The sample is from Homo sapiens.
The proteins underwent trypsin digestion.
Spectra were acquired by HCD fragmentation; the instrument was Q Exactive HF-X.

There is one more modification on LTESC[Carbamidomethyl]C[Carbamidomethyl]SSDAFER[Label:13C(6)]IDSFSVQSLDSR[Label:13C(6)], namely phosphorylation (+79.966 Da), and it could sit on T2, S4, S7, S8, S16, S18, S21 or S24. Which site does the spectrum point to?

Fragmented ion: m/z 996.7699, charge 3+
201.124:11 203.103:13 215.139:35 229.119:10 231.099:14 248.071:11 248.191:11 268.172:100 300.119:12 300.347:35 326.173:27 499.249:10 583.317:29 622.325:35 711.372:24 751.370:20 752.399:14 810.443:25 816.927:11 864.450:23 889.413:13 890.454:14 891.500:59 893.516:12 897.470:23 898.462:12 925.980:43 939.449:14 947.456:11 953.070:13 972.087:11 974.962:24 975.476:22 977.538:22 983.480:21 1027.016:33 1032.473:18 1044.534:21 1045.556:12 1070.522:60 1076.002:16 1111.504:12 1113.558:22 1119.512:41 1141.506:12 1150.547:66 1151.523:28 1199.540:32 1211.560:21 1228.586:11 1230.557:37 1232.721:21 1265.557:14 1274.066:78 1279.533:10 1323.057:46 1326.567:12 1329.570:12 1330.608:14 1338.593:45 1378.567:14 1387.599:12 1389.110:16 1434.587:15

So it is S16: LTESC[Carbamidomethyl]C[Carbamidomethyl]SSDAFER[Label:13C(6)]IDS[Phospho]FSVQSLDSR[Label:13C(6)]. With the modification on S16 there is a fit to y8 at 897.470 and y9 at 1044.534; with it on S18 there is not. With the modification on S16 there is a fit to y5 at 583.317, y6 at 711.372 and y7 at 810.443; with it on S21 there is not. Take y16++ at 974.962, y17++ at 1032.473 and y10 at 1211.560: this evidence fits S16 and not S8.

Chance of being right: 0.95
Fragment assignments: 201.124 internal SL | 203.103 internal TE-CO | 215.139 b2 | 229.119 internal ID | 231.099 internal TE | 248.071 internal SC[Carbamidomethyl] | 268.172 y2 | 326.173 b3-H2O | 583.317 y5 | 711.372 y6 | 752.399 y13-H3PO4++ | 810.443 y7 | 816.927 y14-H3PO4++ | 890.454 y15-H3PO4++ | 897.470 y8 | 925.980 y16-H3PO4++ | 939.449 y15++ | 974.962 y16++ | 983.480 y17-H3PO4++ | 1027.016 y18-H3PO4++ | 1032.473 y17++ | 1044.534 y9 | 1070.522 y19-H3PO4++ | 1076.002 y18++ | 1113.558 y10-H3PO4 | 1119.512 y19++ | 1150.547 y20-H3PO4++ | 1199.540 y20++ | 1211.560 y10 | 1228.586 y11-H3PO4 | 1230.557 y21-H3PO4++ | 1274.066 y22-H3PO4++ | 1279.533 y21++ | 1323.057 y22++ | 1326.567 y11 | 1338.593 y23-H3PO4++ | 1378.567 y23-H2O++ | 1387.599 y23++ | 1389.110 y24-H3PO4++